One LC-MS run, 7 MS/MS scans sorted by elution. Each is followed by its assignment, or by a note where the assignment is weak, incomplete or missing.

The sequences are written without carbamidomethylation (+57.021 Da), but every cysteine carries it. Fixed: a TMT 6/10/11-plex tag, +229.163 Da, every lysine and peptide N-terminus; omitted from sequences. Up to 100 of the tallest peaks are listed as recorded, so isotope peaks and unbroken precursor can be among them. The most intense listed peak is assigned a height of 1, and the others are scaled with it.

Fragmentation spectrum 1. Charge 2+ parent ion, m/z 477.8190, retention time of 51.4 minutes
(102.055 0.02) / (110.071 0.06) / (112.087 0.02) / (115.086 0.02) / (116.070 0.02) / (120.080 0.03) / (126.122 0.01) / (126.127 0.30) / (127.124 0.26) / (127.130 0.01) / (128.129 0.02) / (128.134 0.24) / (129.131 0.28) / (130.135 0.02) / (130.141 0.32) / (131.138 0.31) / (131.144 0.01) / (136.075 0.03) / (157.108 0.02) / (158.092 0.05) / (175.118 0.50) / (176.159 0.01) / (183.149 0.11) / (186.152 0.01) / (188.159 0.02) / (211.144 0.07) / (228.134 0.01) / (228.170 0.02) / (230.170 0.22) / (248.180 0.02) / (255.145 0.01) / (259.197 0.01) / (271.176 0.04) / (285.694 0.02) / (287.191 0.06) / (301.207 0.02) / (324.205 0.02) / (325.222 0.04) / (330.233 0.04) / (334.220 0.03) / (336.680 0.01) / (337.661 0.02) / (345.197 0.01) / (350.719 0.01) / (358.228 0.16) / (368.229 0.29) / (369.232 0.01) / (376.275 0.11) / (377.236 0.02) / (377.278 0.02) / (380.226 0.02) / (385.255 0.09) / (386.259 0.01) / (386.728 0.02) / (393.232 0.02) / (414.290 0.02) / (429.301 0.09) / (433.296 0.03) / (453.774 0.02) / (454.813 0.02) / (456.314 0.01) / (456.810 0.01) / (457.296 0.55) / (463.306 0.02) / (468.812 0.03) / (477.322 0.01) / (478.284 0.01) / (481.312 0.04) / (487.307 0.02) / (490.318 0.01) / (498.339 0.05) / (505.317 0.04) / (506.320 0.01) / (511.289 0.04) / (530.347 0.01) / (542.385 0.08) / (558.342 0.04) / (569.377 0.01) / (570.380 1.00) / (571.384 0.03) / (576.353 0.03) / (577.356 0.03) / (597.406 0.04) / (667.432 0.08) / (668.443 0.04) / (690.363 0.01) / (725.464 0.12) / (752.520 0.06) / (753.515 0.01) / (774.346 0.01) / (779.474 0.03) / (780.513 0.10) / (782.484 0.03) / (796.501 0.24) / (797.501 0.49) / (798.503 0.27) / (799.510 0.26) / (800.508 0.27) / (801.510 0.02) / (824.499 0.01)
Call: GAVLPIR 85%
Share of listed intensity explained: 67%
Bonds covered: 6 of 6
Species: Felis catus
Order not shown by the fragments: none
Labelled peaks: R-NH3 immonium at 112.09 | tag reporter at 126.12 | tag reporter at 126.13 | tag reporter at 127.12 | tag reporter at 127.13 | tag reporter at 128.13 | tag reporter at 128.13 | tag reporter at 129.13 | tag reporter at 130.14 | tag reporter at 130.14 | tag reporter at 131.14 | tag reporter at 131.14 | y1-H2O at 157.11 | y1-NH3 at 158.09 | y1 at 175.12 | internal LP-CO at 183.15 | internal LP at 211.14 | cleaved tag at 230.17 | a1 at 259.20 | y2-NH3 at 271.18 | b1 at 287.19 | a2 at 330.23 | b2 at 358.23 | y3-NH3 at 368.23 | y3-NH3 isotope at 369.23 | y3 at 385.26 | y3 isotope at 386.26 | a3 at 429.30 | b3 at 457.30 | precursor-H2O^2+ at 468.81 | y4-NH3 at 481.31 | y4 at 498.34 | a4 at 542.39 | b4 at 570.38 | b4 isotope at 571.38 | y5 at 597.41 | b5 at 667.43 | y6 at 668.44 | a6 at 752.52 | b6 at 780.51

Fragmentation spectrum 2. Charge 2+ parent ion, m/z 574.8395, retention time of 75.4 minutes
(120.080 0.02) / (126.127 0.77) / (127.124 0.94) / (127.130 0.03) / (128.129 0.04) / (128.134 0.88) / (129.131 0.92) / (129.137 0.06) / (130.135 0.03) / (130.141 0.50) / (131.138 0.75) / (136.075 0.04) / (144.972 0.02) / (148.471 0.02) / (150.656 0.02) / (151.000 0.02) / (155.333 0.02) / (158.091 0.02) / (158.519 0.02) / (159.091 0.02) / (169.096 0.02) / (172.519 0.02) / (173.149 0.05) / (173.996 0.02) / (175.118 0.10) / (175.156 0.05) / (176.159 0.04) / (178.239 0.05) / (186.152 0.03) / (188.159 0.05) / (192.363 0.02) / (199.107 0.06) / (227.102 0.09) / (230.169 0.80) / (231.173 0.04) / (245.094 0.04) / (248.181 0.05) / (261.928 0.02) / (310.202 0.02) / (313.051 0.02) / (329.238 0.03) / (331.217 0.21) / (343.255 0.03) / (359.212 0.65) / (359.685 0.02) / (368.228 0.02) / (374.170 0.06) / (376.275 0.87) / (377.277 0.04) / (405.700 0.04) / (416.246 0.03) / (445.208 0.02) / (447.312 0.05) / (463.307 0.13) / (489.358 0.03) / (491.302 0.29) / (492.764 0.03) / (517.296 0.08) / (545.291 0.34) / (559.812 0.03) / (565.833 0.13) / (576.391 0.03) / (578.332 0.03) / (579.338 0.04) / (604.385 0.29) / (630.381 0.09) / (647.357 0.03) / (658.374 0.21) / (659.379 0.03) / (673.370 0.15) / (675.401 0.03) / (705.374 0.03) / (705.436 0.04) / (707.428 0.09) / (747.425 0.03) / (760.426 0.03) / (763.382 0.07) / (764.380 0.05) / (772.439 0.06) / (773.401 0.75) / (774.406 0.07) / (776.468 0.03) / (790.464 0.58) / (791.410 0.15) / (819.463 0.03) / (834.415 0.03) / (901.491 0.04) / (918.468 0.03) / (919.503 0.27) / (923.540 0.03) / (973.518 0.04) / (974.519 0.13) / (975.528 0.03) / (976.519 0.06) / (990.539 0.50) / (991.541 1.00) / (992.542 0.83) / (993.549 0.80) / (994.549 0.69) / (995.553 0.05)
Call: unassigned

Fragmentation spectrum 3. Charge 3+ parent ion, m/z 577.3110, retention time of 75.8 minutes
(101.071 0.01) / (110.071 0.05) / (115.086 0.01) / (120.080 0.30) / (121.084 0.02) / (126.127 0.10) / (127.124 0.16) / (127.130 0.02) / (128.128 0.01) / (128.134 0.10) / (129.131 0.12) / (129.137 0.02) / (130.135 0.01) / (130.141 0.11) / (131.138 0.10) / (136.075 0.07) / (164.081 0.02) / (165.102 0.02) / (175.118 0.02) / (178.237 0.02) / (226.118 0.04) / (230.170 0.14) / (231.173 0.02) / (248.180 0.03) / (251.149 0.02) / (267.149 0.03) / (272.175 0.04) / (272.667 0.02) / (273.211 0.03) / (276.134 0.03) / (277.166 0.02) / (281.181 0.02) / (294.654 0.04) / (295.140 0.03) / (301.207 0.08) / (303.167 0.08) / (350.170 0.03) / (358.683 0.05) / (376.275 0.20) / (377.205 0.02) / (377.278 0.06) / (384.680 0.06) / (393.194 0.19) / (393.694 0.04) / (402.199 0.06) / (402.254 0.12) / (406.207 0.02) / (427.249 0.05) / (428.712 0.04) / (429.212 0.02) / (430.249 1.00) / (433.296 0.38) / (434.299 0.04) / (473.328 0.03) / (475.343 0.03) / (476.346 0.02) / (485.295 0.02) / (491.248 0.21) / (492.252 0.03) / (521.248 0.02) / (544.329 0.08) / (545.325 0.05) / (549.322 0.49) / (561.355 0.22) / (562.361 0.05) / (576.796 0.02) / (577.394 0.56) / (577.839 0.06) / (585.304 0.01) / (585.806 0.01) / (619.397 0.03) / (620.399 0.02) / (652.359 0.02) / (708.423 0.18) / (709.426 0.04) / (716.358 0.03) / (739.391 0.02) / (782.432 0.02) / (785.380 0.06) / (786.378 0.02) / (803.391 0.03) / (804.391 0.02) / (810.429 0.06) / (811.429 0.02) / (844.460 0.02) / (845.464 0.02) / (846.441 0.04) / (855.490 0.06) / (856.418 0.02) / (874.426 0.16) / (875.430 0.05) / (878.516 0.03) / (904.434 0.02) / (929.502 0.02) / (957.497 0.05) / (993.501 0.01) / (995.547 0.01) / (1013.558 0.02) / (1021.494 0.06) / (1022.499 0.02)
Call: none found

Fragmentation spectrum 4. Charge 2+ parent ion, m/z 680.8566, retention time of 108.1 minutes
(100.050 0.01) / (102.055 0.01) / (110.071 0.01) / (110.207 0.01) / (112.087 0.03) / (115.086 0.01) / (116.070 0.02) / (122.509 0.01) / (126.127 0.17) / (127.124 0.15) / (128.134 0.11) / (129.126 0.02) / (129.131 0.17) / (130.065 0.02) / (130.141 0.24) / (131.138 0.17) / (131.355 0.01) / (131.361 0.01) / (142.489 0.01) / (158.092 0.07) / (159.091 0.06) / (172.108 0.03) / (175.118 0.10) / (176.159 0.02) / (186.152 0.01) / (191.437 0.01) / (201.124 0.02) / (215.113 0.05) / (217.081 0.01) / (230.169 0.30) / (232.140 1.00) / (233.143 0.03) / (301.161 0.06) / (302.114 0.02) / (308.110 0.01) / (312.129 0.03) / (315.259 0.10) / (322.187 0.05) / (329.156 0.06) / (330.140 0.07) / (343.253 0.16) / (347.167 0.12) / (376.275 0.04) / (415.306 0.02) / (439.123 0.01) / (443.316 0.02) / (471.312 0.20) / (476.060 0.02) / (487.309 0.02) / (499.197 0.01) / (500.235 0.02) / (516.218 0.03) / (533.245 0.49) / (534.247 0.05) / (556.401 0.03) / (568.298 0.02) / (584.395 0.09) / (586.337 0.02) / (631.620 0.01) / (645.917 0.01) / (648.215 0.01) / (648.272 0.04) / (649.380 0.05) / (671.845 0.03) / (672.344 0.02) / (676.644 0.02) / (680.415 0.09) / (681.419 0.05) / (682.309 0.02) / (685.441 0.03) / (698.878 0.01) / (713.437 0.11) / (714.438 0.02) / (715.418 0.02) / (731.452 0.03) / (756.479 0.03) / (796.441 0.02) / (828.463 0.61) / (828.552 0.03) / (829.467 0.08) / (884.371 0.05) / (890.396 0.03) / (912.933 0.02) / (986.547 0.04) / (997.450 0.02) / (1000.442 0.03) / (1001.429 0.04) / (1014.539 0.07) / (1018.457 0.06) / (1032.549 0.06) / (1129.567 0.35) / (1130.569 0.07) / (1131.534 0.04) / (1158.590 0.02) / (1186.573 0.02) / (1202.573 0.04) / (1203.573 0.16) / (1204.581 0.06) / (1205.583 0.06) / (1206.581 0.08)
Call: unidentified

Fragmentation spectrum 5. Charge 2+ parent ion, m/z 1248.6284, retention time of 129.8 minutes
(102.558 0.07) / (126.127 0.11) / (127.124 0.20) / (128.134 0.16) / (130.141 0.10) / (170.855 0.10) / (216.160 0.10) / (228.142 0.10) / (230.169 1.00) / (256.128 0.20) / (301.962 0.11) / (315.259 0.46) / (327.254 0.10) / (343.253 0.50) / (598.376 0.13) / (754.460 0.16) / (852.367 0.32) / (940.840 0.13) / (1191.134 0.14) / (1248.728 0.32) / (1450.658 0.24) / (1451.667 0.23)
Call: not identified

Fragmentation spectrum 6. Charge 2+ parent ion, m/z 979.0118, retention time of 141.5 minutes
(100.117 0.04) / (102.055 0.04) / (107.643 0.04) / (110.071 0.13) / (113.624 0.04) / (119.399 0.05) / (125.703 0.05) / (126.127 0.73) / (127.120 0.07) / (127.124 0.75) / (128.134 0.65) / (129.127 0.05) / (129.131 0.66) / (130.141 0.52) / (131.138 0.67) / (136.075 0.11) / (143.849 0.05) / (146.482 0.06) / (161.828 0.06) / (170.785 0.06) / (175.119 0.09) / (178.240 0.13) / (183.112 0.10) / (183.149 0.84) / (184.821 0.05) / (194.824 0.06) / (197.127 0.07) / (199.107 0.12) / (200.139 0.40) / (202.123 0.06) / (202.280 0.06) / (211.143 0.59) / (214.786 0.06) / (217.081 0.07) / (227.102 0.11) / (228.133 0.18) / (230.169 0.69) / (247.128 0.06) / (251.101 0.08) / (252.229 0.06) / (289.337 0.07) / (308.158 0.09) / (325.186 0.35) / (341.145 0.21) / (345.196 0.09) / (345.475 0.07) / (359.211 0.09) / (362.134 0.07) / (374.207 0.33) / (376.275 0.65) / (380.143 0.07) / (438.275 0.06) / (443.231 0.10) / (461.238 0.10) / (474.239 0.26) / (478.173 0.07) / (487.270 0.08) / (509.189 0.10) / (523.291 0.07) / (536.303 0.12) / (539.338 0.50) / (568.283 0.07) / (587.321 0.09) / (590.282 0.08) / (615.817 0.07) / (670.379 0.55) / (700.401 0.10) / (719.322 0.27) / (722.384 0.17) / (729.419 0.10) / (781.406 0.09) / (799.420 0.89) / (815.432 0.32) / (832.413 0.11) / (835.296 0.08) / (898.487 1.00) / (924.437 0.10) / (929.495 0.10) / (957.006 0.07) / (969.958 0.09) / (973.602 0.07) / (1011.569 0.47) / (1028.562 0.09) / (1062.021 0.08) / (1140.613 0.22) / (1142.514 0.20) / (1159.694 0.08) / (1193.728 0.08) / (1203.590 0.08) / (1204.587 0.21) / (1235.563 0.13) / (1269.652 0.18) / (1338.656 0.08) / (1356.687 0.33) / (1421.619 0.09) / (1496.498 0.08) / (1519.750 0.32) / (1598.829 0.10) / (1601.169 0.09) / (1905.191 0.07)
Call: unidentified

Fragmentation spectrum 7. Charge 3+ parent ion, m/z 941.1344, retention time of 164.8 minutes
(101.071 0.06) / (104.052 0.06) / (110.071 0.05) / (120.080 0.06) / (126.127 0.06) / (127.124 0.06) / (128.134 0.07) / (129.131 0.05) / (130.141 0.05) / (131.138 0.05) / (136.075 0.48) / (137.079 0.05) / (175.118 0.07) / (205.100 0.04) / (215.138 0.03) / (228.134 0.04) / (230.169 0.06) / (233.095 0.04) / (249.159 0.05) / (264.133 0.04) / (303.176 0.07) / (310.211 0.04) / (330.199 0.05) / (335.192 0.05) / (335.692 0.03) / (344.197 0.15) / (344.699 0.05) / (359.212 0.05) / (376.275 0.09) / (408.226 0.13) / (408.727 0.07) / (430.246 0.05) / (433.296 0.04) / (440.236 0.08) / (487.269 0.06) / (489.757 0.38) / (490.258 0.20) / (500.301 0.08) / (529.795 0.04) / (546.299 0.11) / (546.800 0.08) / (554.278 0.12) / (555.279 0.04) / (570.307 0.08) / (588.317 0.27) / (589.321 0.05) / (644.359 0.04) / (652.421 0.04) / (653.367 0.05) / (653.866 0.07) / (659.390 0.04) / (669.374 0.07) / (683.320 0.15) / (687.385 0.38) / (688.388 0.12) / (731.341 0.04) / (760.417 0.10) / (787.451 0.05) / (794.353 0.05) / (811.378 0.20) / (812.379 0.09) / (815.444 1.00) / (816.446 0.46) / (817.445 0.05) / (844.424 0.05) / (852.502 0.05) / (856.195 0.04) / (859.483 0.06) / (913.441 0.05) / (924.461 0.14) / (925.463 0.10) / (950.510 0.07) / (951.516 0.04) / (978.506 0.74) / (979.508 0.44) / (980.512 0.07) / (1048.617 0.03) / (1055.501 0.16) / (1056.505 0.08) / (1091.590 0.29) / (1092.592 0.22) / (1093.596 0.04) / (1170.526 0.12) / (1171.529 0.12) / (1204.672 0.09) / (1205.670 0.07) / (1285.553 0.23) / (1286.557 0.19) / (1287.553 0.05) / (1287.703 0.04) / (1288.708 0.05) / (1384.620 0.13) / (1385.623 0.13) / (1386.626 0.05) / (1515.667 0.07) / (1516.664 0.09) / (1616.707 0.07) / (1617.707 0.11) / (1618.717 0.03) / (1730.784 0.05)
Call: no confident match
Seems to contain ions of: EQTVQYILTMVDDMLQENHQR [z=3] - y1 at 175.12 | y2 at 303.18 | y3 at 440.24 | b2 at 487.27 | y4 at 554.28 | b3 at 588.32 | y5 at 683.32 | b4 at 687.39 | y6 at 811.38 | b5 at 815.44 | y7 at 924.46 | b6 at 978.51 | y8 at 1055.50 | b7 at 1091.59 | y9 at 1170.53 | b8 at 1204.67 | y10 at 1285.55 | y11 at 1384.62 | y12 at 1515.67 | y13 at 1616.71

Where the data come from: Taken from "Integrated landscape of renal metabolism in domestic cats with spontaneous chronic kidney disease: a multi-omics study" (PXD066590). organism=Felis catus. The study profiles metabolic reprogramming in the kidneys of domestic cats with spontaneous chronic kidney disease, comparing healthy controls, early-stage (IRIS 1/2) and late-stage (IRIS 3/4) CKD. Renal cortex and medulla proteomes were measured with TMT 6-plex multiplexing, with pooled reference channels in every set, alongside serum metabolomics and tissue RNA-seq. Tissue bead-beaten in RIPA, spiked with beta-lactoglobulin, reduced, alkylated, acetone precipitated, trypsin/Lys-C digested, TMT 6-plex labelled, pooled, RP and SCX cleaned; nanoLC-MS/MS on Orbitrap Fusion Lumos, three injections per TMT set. Sample conditions: material: kidney cortex. The proteins had been digested by trypsin. Instrument of acquisition: Orbitrap Fusion Lumos.